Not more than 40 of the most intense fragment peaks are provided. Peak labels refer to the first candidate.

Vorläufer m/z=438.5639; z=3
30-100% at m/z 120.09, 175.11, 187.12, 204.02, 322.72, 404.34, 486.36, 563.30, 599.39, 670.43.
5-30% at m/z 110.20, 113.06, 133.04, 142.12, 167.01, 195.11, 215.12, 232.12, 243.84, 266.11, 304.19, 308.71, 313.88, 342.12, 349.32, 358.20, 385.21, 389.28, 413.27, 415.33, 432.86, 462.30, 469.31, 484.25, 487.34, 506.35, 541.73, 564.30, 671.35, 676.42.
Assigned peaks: 175.11 (y1 +R), 389.28 (y3 +TL), 195.11 (y3²⁺), 486.36 (y4 +P), 243.84 (y4²⁺), 599.39 (y5 +L), 670.43 (y6 +A), 404.34 (y7²⁺ +H), 506.35 (y9²⁺ +FG), 541.73 (y10²⁺ +A), 232.12 (b2 +C(cam)A), 322.72 (b6²⁺), 358.20 (b7²⁺ +A), 469.31 (y4-NH3), 349.32 (b7-H2O²⁺), 133.04 (a1), 204.02 (a2), 110.20 (imm H), 120.09 (imm F), 487.34 (y4 iso1), 671.35 (y6 iso1)
Peptide: C(cam)AAFGHALPTLR [near certain, 99%]
PTMs: carbamidomethylation on C1; Theoretical neutral mass: 1312.6710 Da; Precursor error: -0.9 ppm; Backbone bonds with an ion: 8 of 11; Observed mass: 1312.670 Da; Residues whose order the peaks leave open: C1-A2, F4-G5, T10-L11

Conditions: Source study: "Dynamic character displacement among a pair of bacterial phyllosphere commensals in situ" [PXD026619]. Species listed for the study: Rhizobium sp. Leaf68 and Sphingomonas sp. Leaf257. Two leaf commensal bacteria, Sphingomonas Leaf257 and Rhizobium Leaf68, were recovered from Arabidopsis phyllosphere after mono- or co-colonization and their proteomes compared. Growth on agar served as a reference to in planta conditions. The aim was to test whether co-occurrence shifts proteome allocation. Digestion of the proteins employed trypsin. Measured on Orbitrap Fusion (HCD). Low-resolution MS/MS; allow 0.5 m/z on fragment masses.